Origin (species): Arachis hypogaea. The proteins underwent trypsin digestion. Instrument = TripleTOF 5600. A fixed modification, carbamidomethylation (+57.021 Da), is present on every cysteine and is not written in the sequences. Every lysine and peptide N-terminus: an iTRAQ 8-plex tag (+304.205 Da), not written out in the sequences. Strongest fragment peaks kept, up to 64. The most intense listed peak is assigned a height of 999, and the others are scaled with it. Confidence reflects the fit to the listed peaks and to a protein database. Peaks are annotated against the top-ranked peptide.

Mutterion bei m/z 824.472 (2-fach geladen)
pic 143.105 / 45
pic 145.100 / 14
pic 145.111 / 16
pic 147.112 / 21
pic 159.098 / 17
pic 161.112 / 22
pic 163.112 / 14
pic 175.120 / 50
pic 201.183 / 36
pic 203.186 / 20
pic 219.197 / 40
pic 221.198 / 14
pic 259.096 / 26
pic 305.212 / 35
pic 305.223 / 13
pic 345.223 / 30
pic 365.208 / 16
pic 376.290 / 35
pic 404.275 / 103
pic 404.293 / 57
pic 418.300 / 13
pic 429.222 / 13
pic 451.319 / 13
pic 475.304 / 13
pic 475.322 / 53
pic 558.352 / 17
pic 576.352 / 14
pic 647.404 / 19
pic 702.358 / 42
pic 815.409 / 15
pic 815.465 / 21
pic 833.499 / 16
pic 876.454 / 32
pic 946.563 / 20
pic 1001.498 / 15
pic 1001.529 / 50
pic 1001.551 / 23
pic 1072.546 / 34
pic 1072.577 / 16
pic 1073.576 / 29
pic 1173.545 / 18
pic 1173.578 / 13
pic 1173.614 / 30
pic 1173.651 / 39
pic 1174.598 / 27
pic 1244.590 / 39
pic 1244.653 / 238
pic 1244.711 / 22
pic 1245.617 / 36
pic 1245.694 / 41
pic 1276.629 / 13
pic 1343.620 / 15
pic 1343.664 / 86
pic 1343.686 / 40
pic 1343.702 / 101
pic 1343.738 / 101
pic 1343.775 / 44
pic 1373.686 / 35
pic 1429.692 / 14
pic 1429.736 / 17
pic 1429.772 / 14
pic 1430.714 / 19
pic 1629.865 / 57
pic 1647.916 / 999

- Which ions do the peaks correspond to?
  - 175.120: y1
- 345.223: y3
- 376.290: a1
- 404.275: b1
- 475.322: b2
- 558.352: b3-H2O
- 647.404: b4
- 702.358: y6
- 815.465: precursor-H2O^2+
- 833.499: b5
- 946.563: b6
- 1001.529: y8
- 1072.546: y9
- 1173.614: y10
- 1244.653: y11
- 1647.916: precursor

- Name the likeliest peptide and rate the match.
  VATAWLNNEAVR
Posterior probability: 0.99
Alternative assignments: n/a